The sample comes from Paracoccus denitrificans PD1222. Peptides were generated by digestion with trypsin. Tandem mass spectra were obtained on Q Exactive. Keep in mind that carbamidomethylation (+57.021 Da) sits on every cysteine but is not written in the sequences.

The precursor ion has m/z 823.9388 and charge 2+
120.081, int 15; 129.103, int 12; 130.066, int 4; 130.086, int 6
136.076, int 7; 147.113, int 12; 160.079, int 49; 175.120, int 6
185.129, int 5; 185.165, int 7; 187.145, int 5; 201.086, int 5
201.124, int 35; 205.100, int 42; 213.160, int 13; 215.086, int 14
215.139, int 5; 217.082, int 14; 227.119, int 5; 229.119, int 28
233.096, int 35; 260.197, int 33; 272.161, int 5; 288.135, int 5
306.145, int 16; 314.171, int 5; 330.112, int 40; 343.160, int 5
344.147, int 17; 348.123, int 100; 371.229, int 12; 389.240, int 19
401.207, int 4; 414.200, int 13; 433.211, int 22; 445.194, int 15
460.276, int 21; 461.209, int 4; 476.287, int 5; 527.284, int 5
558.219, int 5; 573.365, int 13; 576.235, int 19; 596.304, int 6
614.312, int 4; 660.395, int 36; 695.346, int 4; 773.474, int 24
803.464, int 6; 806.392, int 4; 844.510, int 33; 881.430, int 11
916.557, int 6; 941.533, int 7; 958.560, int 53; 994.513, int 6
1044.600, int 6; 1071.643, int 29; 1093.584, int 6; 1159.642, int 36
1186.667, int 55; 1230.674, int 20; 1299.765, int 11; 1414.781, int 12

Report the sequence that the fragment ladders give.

The precursor is at m/z 823.9388, its charge is 2+, and its neutral mass is 1645.863 Da.

y series read C-terminus first; origin at water plus a proton (19.018):
y1 147.113: +128.095 = K
y2 260.197: +113.084 = L/I
y3 389.240: +129.043 = E
y4 460.276: +71.036 = A
y5 573.365: +113.089 = L/I
y6 660.395: +87.030 = S
y7 773.474: +113.079 = L/I
y8 844.510: +71.036 = A
y9 958.560: +114.050 = N
y10 1071.643: +113.083 = L/I
y11 1186.667: +115.024 = D
y12 1299.765: +113.098 = L/I
y13 1414.781: +115.016 = D
Between the last y ion and the whole peptide (MH+): 232.09 = perhaps M + T (order unknown)

b-ion ladder, read starting at the N-terminus, from a single proton (1.007):
b2 233.096: +232.089 = perhaps M + T (order unknown)
b3 348.123: +115.027 = D
b4 461.209: +113.086 = L/I
b5 576.235: +115.026 = D

Putting the steps together: [gap 232.089]DLDLNALSLAELK. This is not a full sequence. Each L may be isoleucine.

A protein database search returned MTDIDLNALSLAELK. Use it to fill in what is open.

Gap 232.089 -> MT (232.088)
Peptide mass: 1645.860 Da (calculated).

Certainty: very high, 99%
Fragment ions:
147.11: y1
260.20: y2
389.24: y3
460.28: y4
573.37: y5
660.40: y6
773.47: y7
844.51: y8
958.56: y9
1071.64: y10
1186.67: y11
1299.77: y12
1414.78: y13
233.10: b2
348.12: b3
461.21: b4
576.24: b5
129.10: y1-18
130.09: y1-17
371.23: y3-18
941.53: y9-17
215.09: b2-18
330.11: b3-18
558.22: b5-18
205.10: a2
433.21: a4
185.13: AL internal
201.09: AE internal
201.12: LS internal
217.08: TD internal
229.12: DI internal
272.16: ALS internal
314.17: LAE internal
343.16: DLN internal
344.15: DID internal
401.21: SLAE internal
414.20: DLNA internal
445.19: TDID internal